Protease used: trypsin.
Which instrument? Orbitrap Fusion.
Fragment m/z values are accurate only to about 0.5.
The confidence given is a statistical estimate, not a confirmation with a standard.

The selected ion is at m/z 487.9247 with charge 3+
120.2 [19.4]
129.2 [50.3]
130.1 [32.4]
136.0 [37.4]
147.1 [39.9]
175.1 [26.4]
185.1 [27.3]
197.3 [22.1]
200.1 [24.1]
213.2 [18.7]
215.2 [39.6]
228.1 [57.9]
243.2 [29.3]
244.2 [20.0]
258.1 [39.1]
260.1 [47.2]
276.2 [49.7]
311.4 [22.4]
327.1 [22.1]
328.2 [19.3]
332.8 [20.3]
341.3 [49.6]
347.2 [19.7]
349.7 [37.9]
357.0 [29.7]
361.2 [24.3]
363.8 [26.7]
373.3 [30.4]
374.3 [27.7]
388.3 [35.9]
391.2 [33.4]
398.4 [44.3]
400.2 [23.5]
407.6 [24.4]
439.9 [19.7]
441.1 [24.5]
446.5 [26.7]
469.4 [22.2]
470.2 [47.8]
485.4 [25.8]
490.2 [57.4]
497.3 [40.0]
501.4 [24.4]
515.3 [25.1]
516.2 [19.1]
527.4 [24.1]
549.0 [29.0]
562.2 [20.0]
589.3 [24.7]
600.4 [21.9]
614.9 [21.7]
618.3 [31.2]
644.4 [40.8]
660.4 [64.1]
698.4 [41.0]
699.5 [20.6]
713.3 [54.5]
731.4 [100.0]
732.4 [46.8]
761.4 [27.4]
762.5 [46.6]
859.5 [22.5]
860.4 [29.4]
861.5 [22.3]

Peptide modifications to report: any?
No, none.

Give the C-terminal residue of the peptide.
K (lysine).

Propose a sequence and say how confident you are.
1. KPVDGFSAGLVDEK: 99%

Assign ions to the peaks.
y1 (147.1), y2 (276.2), y3 (391.2), y4 (490.2), y6 (660.4), b5 (497.3), b6 (644.4), b9 (859.5), b11-H2O++ (527.4), y7 or b7 (731.4), Imm-F (120.2)

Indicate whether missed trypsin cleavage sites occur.
Zero.